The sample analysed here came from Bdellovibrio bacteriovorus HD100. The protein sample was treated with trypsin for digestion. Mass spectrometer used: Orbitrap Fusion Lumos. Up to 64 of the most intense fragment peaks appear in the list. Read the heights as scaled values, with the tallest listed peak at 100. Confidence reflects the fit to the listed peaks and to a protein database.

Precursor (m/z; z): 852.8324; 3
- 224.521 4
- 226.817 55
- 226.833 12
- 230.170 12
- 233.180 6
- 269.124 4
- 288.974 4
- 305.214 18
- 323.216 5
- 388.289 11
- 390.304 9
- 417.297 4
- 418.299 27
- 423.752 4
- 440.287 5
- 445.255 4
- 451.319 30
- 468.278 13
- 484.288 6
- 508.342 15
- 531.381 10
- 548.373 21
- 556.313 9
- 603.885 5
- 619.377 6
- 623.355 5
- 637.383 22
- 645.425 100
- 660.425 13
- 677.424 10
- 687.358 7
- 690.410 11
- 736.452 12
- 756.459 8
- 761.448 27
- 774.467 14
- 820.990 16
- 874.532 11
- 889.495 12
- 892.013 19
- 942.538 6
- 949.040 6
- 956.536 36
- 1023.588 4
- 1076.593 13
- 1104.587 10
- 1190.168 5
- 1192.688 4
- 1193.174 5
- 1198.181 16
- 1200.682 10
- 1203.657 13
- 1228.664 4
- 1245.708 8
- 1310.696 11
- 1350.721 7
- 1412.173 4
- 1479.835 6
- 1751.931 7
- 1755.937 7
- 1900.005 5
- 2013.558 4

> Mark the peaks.
mz,ion
451.319,y1 +K[TMTpro]
548.373,y2 +P
645.425,y3 +P
323.216,y3^2+
603.885,y5^2+ +K[TMTpro]E
677.424,y6^2+ +F
949.040,y11^2+
418.299,b1 +[TMTpro]-L
531.381,b2 +L
660.425,b3 +E
774.467,b4 +N
889.495,b5 +D
1104.587,b7 +TN
1203.657,b8 +V
1350.721,b9 +F
892.013,b10^2+ +K[TMTpro]
956.536,b11^2+ +E
756.459,b4-18
390.304,a1
1076.593,a7
305.214,intact tag

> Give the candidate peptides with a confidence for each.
{"[TMTpro]-LLENDTNVFK[TMTpro]EPPK[TMTpro]": 0.99}